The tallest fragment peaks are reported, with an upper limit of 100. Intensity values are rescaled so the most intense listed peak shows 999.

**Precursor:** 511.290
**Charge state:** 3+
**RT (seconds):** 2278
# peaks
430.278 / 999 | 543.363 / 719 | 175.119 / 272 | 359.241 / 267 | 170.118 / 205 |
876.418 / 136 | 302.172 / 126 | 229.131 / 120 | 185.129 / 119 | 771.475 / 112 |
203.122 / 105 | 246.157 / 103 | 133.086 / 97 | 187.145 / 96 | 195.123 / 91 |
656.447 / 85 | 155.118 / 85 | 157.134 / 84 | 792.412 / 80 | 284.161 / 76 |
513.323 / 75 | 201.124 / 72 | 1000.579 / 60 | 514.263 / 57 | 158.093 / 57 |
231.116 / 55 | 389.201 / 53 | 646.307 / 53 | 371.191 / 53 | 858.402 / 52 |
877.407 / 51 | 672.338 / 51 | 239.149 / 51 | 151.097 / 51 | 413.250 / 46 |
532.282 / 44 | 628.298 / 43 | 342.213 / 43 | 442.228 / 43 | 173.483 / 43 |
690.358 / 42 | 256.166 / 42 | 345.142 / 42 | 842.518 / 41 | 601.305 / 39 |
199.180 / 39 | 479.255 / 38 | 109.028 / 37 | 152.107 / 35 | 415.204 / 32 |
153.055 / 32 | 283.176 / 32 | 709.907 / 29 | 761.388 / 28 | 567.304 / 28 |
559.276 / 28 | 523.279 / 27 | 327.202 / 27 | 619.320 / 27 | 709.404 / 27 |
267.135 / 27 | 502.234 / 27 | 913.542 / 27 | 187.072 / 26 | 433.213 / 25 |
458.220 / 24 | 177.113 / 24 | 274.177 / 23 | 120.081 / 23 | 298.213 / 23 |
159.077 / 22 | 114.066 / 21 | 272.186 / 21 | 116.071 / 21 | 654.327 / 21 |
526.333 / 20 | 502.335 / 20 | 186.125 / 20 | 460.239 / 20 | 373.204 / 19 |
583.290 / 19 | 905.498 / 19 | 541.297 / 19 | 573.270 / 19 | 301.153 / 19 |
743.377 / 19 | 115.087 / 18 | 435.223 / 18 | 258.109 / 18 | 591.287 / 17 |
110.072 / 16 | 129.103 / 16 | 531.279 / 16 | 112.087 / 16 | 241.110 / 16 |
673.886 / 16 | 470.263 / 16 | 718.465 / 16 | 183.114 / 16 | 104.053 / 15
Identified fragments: 104.053 -> imm. M | 112.087 -> imm. R-NH3 | 157.134 -> int IA-CO | 158.093 -> y1-NH3 | 159.077 -> int SA | 175.119 -> y1 | 185.129 -> int IA | 187.072 -> int AD | 203.122 -> a2 | 229.131 -> y2-NH3 | 231.116 -> b2 | 246.157 -> y2 | 256.166 -> int ALA | 258.109 -> int AAD | 272.186 -> y5 2+ | 274.177 -> int SK(+86.04)-CO | 284.161 -> int SK(+86.04)-H2O | 298.213 -> int IIA | 301.153 -> b5-H2O 2+ | 302.172 -> int SK(+86.04) | 342.213 -> y3-NH3 | 345.142 -> int SAAD | 359.241 -> y3 | 371.191 -> int AADI | 413.250 -> y4-NH3 | 415.204 -> int MSK(+86.04)-H2O | 430.278 -> y4 | 433.213 -> int MSK(+86.04) | 460.239 -> int SK(+86.04)SA | 526.333 -> y5-NH3 | 532.282 -> b4 | 543.363 -> y5 | 601.305 -> b5-H2O | 619.320 -> b5 | 656.447 -> y6 | 672.338 -> b6-H2O | 690.358 -> b6 | 743.377 -> b7-H2O | 761.388 -> b7 | 771.475 -> y7 | 842.518 -> y8 | 858.402 -> b8-H2O | 876.418 -> b8 | 913.542 -> y9 | 1000.579 -> y10
Matches:
- VMSK(+86.04)SAADIIALAR: 90%
Molecular formula: C66H118N18O21S
Bonds covered: 11 of 13
Order not fixed by the main ion series: V1-M2, S3-K4

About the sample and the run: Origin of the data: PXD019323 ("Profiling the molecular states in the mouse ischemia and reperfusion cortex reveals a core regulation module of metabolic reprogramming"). Sample: Mus musculus. Proteolysis was carried out with trypsin. The mass spectrometer used was Q Exactive Plus, with HCD as the fragmentation method.